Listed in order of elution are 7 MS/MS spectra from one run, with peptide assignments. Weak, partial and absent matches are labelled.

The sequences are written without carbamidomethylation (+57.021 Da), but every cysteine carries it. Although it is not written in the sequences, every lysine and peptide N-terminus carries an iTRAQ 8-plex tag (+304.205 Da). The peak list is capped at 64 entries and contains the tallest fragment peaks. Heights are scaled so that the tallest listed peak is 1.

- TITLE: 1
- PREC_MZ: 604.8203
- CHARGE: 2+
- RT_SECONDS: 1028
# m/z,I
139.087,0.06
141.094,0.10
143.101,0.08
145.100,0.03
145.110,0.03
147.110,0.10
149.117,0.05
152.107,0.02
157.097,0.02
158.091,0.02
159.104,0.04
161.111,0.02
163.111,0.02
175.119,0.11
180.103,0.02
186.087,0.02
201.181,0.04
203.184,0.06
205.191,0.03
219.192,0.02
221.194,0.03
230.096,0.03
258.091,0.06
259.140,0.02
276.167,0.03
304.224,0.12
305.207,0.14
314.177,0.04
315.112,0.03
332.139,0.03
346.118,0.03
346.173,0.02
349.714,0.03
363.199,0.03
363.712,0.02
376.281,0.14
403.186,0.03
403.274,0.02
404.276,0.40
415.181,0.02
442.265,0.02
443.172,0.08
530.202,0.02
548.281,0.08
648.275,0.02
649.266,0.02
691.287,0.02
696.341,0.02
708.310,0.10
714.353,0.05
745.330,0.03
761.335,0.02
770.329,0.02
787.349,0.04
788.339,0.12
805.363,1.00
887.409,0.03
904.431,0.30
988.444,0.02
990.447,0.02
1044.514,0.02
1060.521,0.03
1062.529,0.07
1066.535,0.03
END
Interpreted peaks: y1 +R = 175.119, y2 +T = 276.167, y3 +S = 363.199, y5 +GQ = 548.281, y6 +C = 708.310, y7 +P = 805.363, y7++ = 403.186, y1-NH3 = 158.091, y2-NH3 = 259.140, y3-NH3 = 346.173, y6-NH3 = 691.287, y7-H2O = 787.349, y7-NH3 = 788.339, internal GQ = 186.087, internal PC-CO = 230.096, internal PC = 258.091, internal PCG = 315.112, internal CGQ = 346.118, internal PCGQ = 443.172, internal PCGQS = 530.202
Sequences that fit: {"VPCGQSTR": "99%"}
Bond coverage: 6 of 7

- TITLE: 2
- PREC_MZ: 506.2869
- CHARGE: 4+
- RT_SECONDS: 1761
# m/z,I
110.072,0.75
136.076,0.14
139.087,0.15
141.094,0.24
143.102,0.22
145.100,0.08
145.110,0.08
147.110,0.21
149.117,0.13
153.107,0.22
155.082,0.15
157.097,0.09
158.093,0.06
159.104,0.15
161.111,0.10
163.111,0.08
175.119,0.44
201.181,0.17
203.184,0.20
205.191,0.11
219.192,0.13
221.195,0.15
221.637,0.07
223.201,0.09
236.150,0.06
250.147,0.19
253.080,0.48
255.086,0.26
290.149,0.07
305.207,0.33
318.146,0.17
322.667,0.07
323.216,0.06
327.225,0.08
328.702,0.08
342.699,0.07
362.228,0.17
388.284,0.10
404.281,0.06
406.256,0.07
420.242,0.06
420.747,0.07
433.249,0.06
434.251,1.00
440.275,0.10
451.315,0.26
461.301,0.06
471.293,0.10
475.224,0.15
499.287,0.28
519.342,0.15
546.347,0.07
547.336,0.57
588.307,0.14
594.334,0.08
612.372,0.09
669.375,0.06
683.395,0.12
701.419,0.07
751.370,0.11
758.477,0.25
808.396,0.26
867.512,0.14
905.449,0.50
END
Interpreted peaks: y1 +R = 175.119, y2 +D = 290.149, y4 +AN = 475.224, y5 +L = 588.307, y6 +Y = 751.370, y7 +G = 808.396, y8 +P = 905.449, y9++ +K = 669.375, b1 +E = 434.251, b2 +I = 547.336, b3++ +H = 342.699, y1-NH3 = 158.093, a1 = 406.256, a2 = 519.342, internal PG = 155.082, internal PGY = 318.146, H immonium = 110.072, Y immonium = 136.076
Sequences that fit: {"EIHKPGYLANDR isolated at M+1": "99%"}
Bond coverage: 10 of 11

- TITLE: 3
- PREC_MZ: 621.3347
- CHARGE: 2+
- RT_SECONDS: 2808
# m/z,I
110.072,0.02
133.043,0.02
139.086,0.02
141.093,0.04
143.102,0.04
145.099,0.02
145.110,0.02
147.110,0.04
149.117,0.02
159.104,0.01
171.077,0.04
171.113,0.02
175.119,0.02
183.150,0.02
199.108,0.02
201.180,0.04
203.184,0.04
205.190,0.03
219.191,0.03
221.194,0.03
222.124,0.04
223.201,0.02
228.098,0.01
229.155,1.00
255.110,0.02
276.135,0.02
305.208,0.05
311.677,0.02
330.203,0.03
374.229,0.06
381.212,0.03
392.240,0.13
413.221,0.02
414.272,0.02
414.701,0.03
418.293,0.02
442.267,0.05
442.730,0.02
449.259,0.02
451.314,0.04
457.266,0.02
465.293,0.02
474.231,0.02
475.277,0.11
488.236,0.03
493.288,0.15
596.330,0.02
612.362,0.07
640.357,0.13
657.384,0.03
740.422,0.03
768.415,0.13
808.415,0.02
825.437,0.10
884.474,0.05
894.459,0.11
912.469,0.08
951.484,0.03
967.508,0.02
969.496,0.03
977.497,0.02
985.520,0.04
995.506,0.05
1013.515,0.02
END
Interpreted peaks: y2 +PL = 229.155, y3 +T = 330.203, b1 +S = 392.240, b2 +T = 493.288, b3 +F = 640.357, b4 +Q = 768.415, b5 +G = 825.437, b6 +S = 912.469, b7 +T = 1013.515, b2-H2O = 475.277, b5-NH3 = 808.415, b6-H2O = 894.459, b7-H2O = 995.506, a2 = 465.293, a3 = 612.362, a4 = 740.422, a6 = 884.474, a7 = 985.520, internal TP-CO = 171.113, internal TP = 199.108, internal FQ = 276.135
Sequences that fit: {"STFQGSTPL": "99%"}
Bond coverage: 7 of 8
Cleavage: one end was not made by the enzyme

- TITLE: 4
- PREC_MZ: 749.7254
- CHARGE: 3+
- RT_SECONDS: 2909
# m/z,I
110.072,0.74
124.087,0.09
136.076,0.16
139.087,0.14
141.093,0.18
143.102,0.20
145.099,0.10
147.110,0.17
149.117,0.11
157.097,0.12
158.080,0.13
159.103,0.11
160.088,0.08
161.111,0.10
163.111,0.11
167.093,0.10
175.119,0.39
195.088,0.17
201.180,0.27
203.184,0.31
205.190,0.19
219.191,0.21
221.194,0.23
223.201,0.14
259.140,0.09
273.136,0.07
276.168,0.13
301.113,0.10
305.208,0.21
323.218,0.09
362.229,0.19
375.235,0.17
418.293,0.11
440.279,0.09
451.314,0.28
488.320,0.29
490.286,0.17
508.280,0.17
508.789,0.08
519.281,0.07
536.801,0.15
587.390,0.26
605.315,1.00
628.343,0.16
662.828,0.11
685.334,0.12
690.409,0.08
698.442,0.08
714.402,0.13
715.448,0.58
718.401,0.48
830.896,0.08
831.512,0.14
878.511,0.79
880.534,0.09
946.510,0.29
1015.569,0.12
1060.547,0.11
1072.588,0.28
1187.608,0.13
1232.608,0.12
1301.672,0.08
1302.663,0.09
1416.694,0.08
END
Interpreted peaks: y1 +R = 175.119, y2 +T = 276.168, y3 +V = 375.235, y4 +I = 488.320, y5 +V = 587.390, y6 +Q = 715.448, y7 +Y = 878.511, y8 +H = 1015.569, y8++ = 508.280, y9 +G = 1072.588, y9++ = 536.801, y10 +N(+0.98) = 1187.608, y11 +N = 1301.672, y12 +D = 1416.694, b1 +G = 362.229, b2 +Q = 490.286, b3 +D = 605.315, b4 +L = 718.401, b6 +ID = 946.510, b7 +N = 1060.547, b9 +N(+0.98)G = 1232.608, b10++ +H = 685.334, b12++ +YQ = 830.896, y2-NH3 = 259.140, a4 = 690.409, internal GH-CO = 167.093, internal GH = 195.088, H immonium = 110.072, Y immonium = 136.076
Sequences that fit: {"GQDLIDNN(+0.98)GHYQVIVTR": "99%"}
Bond coverage: 16 of 16

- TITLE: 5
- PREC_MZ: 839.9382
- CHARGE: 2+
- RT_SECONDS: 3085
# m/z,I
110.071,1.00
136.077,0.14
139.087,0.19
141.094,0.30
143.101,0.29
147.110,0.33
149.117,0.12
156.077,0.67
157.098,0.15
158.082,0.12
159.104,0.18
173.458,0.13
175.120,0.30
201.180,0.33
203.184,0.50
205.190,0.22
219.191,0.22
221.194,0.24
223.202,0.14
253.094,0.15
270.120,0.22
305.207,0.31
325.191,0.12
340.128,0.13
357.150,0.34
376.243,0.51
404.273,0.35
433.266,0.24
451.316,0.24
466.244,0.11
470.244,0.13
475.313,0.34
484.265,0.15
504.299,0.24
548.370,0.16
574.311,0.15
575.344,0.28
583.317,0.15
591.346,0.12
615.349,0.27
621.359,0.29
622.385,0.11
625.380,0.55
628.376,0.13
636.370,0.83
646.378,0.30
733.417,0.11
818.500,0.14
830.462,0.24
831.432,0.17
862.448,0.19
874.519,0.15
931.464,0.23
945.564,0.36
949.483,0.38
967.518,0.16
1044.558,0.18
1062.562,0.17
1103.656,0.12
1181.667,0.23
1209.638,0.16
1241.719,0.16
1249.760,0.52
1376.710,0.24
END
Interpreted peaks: y1 +H = 156.077, y2 +N = 270.120, y3 +S = 357.150, y4 +I = 470.244, b1 +A = 376.243, b2 +G = 433.266, b3 +A = 504.299, b4 +A = 575.344, b5 +A = 646.378, b6 +S = 733.417, b7 +E = 862.448, b8 +S = 949.483, b9 +L = 1062.562, b10 +F = 1209.638, y2-NH3 = 253.094, y3-NH3 = 340.128, b5-H2O = 628.376, b8-H2O = 931.464, b9-H2O = 1044.558, prec-NH3++ = 831.432, H immonium = 110.071
Sequences that fit: {"AGAAASESLFISNH": "99%"}
Bond coverage: 13 of 13
Protein's organism: Sus scrofa
Cleavage: one end was not made by the enzyme

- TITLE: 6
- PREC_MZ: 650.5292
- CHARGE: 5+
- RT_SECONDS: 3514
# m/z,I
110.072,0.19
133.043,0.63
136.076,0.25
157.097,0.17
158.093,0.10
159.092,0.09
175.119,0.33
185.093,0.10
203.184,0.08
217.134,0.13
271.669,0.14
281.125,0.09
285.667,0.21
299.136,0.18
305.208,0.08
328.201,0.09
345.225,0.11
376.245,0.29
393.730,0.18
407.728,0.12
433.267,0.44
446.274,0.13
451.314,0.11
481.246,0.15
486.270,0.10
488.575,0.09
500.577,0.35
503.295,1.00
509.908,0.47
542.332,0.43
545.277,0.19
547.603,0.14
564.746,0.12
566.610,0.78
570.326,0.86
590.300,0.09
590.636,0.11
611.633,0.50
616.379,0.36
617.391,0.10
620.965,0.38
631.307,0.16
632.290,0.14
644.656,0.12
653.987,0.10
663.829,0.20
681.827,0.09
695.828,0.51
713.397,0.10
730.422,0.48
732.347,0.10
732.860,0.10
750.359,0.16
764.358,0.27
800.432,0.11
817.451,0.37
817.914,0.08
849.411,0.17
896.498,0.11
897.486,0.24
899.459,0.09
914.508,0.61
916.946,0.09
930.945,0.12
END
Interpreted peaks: y1 +R = 175.119, y3 +GL = 345.225, y4 +T = 446.274, y5 +G = 503.295, y6 +L = 616.379, y7 +N = 730.422, y8 +S = 817.451, y9 +P = 914.508, b1 +A = 376.245, b2 +G = 433.267, b3 +H = 570.326, b3++ = 285.667, b5++ +PF = 407.728, b6++ +M(+15.99) = 481.246, b8++ +WN = 631.307, b9++ +E = 695.828, b10++ +H = 764.358, b10+++ = 509.908, b11+++ +L = 547.603, b12++ +G = 849.411, b12+++ = 566.610, b13++ +Y = 930.945, b13+++ = 620.965, b14+++ +V = 653.987, y1-NH3 = 158.093, y3-NH3 = 328.201, y5-NH3 = 486.270, y7-NH3 = 713.397, y8-NH3 = 800.432, y9-H2O = 896.498, y9-NH3 = 897.486, a3 = 542.332, internal PS-CO = 157.097, internal PS = 185.093, internal PSN-H2O = 281.125, internal PSN = 299.136, H immonium = 110.072, C(cam) immonium = 133.043, Y immonium = 136.076, W immonium = 159.092
Sequences that fit: {"AGHPFM(+15.99)WNEHLGYVLTCPSNLGTGLR isolated at M+1": "90%", "AGHP(+15.99)FMWNEHLGYVLTCPSNLGTGLR isolated at M+1": "5%"}
These differ only in where the modification sits.
Bond coverage: 20 of 25

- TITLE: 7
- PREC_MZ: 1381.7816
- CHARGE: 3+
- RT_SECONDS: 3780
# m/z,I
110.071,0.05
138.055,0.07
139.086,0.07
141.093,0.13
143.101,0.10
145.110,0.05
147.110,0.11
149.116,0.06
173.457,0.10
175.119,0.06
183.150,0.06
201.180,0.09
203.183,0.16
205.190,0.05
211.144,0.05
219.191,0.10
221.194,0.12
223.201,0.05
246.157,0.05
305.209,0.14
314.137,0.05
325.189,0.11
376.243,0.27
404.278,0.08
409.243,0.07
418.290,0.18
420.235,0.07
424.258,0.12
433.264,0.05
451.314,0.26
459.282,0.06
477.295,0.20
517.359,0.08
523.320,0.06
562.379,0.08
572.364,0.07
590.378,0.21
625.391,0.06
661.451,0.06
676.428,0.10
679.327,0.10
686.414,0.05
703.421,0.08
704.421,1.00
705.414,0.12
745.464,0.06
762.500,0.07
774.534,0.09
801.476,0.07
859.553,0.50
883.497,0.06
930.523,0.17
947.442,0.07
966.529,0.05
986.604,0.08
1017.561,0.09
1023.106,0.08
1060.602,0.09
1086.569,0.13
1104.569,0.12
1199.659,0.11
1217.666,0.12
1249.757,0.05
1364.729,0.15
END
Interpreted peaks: y1 +K = 451.314, y4 +PTI = 762.500, y5 +P = 859.553, b1 +V = 404.278, b6 = 1249.757, b6++ = 625.391, y4-NH3 = 745.464, b13-NH3++ = 966.529, intact tag = 305.209
Sequences that fit: {"VKAVNEIGESEPSLPLNVVIQDDEVPPTIK isolated at M+1": "55%", "something else": "45%"}

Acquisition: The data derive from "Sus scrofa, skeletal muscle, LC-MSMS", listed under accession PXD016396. The specimen is from Sus scrofa domesticus. Experimental condition: run type: fraction series; strain: Duroc x Landrace x Large White crossbred; material: longissimus dorsi skeletal muscle; multiplexed diets: control (1.31% lysine), lysine deficiency (0.83% lysine), lysine rescue, pooled reference; fraction: 14. Enzymatic digestion was performed using trypsin. The measurements used Orbitrap Fusion as the mass spectrometer and HCD for fragmentation.